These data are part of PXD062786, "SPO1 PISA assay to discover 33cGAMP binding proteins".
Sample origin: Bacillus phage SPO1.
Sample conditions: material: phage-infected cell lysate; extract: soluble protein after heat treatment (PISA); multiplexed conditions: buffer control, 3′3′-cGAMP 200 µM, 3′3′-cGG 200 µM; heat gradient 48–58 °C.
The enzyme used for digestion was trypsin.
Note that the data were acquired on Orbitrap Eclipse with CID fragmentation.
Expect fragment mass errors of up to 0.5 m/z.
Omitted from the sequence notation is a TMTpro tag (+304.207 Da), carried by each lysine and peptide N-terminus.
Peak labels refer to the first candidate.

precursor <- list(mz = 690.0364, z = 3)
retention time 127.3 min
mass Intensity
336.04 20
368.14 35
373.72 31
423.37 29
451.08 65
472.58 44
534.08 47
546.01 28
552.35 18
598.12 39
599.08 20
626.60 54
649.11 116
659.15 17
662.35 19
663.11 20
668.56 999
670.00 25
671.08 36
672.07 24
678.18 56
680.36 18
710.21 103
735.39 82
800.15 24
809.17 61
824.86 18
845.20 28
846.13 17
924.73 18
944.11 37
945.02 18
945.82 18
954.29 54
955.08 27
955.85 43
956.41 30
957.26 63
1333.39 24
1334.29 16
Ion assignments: 368.14 (y3++) | 451.08 (y1) | 472.58 (b6++) | 534.08 (b2) | 546.01 (b7++) | 598.12 (y2) | 649.11 (b3) | 710.21 (y9++) | 735.39 (y3 or b10++) | 800.15 (b11-H2O++) | 809.17 (b11++) | 845.20 (b5) | 846.13 (b5 isotope) | 1333.39 (b9) | 1334.29 (b9 isotope)
Proposed peptide: DNDPVVFLEHM[Oxidation]K (almost certain, 99%)
Elemental formula: C80[13C]14H148N18[15N]4O27S; Calculated monoisotopic mass: 2067.0956 Da; Precursor error: -4.0 ppm; Intensity explained: 30%; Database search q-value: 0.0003